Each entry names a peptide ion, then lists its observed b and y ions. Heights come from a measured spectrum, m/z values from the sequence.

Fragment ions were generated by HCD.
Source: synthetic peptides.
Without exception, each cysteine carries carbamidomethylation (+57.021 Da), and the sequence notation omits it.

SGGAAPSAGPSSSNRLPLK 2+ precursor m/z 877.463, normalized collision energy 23
273.119 5 b(4)
344.156 17 b(5)
357.250 15 y(3)
599.278 10 b(8)
705.889 100 y(14)++
741.407 20 y(15)++
747.868 5 b(17)++
804.410 15 b(18)++
805.436 7 y(17)++
1098.627 13 y(10)
1155.648 26 y(11)
1226.685 6 y(12)
1284.593 7 b(15)
1313.717 5 y(13)
1397.677 18 b(16)
1410.770 40 y(14)

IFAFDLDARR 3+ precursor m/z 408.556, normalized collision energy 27
175.119 5 y(1)
201.632 10 y(3)++
259.146 1 y(4)++
261.160 6 b(2)
315.688 18 y(5)++
332.197 1 b(3)
373.201 4 y(6)++
402.257 4 y(3)
446.735 14 y(7)++
482.254 100 y(8)++
517.284 1 y(4)
555.788 80 y(9)++
594.292 1 b(5)
630.368 1 y(5)
745.395 1 y(6)
892.464 1 y(7)
963.501 1 y(8)

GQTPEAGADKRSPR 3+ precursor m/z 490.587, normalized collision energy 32
186.087 23 b(2)
272.172 1 y(2)
287.135 9 b(3)
322.204 45 y(5)++
359.204 1 y(3)
379.717 1 y(6)++
443.746 4 y(8)++
479.265 19 y(9)++
543.786 15 y(10)++
592.313 100 y(11)++
642.836 39 y(12)++

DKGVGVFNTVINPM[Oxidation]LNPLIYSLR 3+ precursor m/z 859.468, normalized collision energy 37
175.119 14 y(1)
288.203 4 y(2)
301.151 3 b(3)
375.235 9 y(3)
400.219 8 b(4)
409.214 2 b(8)++
431.263 4 y(7)++
457.241 4 b(5)
459.738 4 b(9)++
538.298 27 y(4)
556.309 16 b(6)
651.382 20 y(5)
666.871 7 y(11)++
671.362 2 b(13)++
703.377 8 b(7)
764.466 8 y(6)
817.420 9 b(8)
861.519 100 y(7)
918.468 9 b(9)
975.562 40 y(8)
1017.536 12 b(10)
1088.646 33 y(9)
1130.620 6 b(11)
1235.682 2 y(10)
1244.663 7 b(12)
1332.734 6 y(11)
1446.777 3 y(12)

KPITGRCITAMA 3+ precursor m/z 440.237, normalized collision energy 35
221.095 26 y(2)
226.155 18 b(2)
292.133 14 y(3)
327.208 3 b(6)++
339.239 8 b(3)
407.224 14 b(7)++
463.766 14 b(8)++
514.289 72 b(9)++
549.808 100 b(10)++
615.328 9 b(11)++
1027.572 3 b(9)
1098.609 10 b(10)

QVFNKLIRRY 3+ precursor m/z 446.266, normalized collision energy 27
182.081 3 y(1)
228.134 3 b(2)
360.729 5 y(5)++
424.777 7 y(6)++
481.798 27 y(7)++
555.333 100 y(8)++
578.359 1 b(9)++
604.867 15 y(9)++

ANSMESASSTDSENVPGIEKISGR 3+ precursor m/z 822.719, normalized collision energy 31
175.119 5 y(1)
186.087 15 b(2)
232.140 3 y(2)
273.119 22 b(3)
319.172 8 y(3)
401.743 1 y(7)++
404.160 2 b(4)
432.257 6 y(4)
478.780 29 y(9)++
528.314 2 y(10)++
533.202 2 b(5)
560.352 7 y(5)
585.336 2 y(11)++
620.234 3 b(6)
689.394 7 y(6)
693.373 7 y(13)++
750.886 4 y(14)++
801.410 7 y(15)++
844.926 10 y(16)++
859.500 5 y(8)
888.442 24 y(17)++
923.961 11 y(18)++
956.552 100 y(9)
967.477 25 y(19)++
1031.998 19 y(20)++
1055.621 5 y(10)
1097.518 8 y(21)++
1141.034 9 y(22)++
1169.664 7 y(11)
1298.706 3 y(12)
1385.738 5 y(13)
1500.765 3 y(14)